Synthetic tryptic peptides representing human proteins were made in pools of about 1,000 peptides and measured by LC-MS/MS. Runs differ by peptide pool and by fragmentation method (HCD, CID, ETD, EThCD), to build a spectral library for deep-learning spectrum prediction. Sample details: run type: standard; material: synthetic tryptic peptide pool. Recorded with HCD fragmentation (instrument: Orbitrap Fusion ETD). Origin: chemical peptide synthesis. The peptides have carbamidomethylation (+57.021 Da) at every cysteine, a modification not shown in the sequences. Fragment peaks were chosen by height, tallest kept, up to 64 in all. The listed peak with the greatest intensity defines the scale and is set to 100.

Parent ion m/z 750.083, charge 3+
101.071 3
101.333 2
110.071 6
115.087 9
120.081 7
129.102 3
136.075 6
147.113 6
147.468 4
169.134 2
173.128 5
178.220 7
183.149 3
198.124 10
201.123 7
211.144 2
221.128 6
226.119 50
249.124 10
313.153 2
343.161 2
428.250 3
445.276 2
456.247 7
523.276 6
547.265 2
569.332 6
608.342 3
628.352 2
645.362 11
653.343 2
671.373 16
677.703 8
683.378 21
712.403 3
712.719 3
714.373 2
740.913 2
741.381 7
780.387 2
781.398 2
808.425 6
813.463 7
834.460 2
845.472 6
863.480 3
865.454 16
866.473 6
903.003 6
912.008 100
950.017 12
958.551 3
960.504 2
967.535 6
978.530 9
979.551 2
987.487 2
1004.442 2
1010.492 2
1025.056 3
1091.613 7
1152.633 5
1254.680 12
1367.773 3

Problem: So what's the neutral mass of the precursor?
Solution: 2247.227 Da, found by subtracting 1.00728 from the m/z and multiplying the difference by 3.

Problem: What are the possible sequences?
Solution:
- ISPQPSTGLIYLIGHPEGQIK (0.99)

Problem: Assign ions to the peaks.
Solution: y1 (147.11), y4 (445.28), y6 (671.37), y7 (808.43), y8 (865.45), y9 (978.53), y10 (1091.61), y11 (1254.68), y12 (1367.77), y13(2+) (740.91), y16(2+) (863.48), y17(2+) (912.01), y19(3+) (683.38), b2 (201.12), b5 (523.28), y1-H2O (129.10), y4-NH3 (428.25), y9-H2O (960.50), y17-H2O(2+) (903.00), y18-NH3(2+) (967.54), a2 (173.13), int. PQ-CO (198.12), int. PQ (226.12), int. SPQ (313.15), int. PSTG (343.16), int. PSTGL (456.25), int. PSTGLI (569.33), imm(Q) (101.07), imm(H) (110.07), imm(Y) (136.08)